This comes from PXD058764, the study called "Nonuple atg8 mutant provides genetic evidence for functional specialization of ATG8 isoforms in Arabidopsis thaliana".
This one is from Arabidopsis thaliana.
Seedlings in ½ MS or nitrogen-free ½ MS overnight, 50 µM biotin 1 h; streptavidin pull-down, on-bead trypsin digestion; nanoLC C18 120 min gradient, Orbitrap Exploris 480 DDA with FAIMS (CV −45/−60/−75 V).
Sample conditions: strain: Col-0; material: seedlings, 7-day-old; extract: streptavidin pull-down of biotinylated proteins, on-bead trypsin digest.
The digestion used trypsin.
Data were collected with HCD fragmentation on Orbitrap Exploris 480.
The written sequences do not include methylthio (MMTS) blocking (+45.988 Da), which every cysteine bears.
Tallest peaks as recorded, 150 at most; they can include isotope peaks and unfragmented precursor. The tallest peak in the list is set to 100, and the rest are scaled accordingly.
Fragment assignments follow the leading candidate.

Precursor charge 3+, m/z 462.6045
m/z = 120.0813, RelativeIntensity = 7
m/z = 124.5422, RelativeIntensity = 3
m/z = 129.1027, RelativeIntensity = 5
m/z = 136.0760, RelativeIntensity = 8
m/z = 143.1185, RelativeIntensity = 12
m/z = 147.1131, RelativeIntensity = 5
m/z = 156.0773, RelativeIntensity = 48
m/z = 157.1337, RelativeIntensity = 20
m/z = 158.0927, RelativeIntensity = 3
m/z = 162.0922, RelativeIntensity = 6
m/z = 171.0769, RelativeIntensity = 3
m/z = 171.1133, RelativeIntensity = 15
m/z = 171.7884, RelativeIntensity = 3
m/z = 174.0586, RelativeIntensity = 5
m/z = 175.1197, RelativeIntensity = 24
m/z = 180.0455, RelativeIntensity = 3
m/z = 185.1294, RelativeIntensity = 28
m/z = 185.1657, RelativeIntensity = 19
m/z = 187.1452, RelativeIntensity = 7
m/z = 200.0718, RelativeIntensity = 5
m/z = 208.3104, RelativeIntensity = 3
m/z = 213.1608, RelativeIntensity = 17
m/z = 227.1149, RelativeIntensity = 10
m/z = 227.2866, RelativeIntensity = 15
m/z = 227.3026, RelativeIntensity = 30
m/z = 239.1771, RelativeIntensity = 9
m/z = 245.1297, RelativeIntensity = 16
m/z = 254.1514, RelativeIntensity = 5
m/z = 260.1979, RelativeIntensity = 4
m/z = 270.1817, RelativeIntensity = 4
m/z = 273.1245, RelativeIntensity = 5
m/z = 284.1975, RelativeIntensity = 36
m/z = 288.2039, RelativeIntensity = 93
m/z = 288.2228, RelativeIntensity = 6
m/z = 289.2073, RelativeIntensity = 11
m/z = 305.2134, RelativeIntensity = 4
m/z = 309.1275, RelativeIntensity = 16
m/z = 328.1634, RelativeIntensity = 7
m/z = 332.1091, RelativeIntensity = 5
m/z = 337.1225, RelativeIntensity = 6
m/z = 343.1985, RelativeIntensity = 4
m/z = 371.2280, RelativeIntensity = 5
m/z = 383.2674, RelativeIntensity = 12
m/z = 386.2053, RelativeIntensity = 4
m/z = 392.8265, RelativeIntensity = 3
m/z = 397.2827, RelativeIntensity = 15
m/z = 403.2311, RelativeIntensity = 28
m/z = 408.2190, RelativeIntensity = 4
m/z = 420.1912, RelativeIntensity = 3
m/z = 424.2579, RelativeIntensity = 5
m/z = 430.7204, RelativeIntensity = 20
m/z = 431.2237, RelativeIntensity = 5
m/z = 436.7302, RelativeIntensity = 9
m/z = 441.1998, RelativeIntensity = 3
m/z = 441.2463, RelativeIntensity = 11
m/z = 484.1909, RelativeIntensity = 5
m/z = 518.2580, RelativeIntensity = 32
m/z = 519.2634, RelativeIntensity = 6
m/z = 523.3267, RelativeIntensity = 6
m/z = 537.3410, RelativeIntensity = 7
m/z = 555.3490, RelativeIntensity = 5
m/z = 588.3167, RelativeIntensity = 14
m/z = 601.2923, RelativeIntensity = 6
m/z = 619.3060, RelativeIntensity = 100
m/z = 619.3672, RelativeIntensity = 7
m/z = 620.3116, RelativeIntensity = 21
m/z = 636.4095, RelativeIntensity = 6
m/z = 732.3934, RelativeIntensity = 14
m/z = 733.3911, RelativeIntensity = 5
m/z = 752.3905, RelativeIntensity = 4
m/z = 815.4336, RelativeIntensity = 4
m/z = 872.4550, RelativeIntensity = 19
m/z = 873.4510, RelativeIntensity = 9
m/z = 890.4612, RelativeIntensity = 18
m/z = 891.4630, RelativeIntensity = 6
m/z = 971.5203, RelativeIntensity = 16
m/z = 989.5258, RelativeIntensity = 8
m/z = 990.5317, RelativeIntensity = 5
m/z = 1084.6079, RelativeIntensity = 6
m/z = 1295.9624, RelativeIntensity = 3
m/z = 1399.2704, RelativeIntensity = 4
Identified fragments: 619.31 y_5, 288.20 y_2, 284.20 b_3, 518.26 y_4, 403.23 y_3, 185.13 b_2, 175.12 y_1, 620.31 y_5 isotope, 157.13 a_2, 185.17 VL-CO internal, 872.46 y_8-H2O, 890.46 y_8, 213.16 VL internal, 971.52 y_9-H2O, 171.11 AV internal, 397.28 b_4, 732.39 y_6, 383.27 AVLV internal, 143.12 AV-CO internal, 289.21 y_2 isotope, 436.73 y_8-H2O++, 873.45 y_8-H2O isotope, 989.53 y_9, 636.41 b_7-H2O, 519.26 y_4 isotope, 891.46 y_8 isotope, 601.29 y_5-H2O, 1084.61 y_10-H2O, 332.11 TDD internal, 990.53 y_9 isotope, 733.39 y_6 isotope, 371.23 LVGT internal, 408.22 y_7-H2O++, 815.43 y_7-H2O, 270.18 LVG internal, 386.21 y_3-NH3, 158.09 y_1-NH3
Proposed peptide: IAVLVGTITDDLR
Conf.: 0.99
Modifications: none
Molecular formula: C61H108N16O20
Theoretical neutral mass: 1384.7926 Da
Precursor mass error: -0.7 ppm
Explained intensity: 64%
Cleavages seen: 10 of 12
Precursor neutral mass: 1384.792 Da
Order not shown by the fragments: I1-A2, G6-T7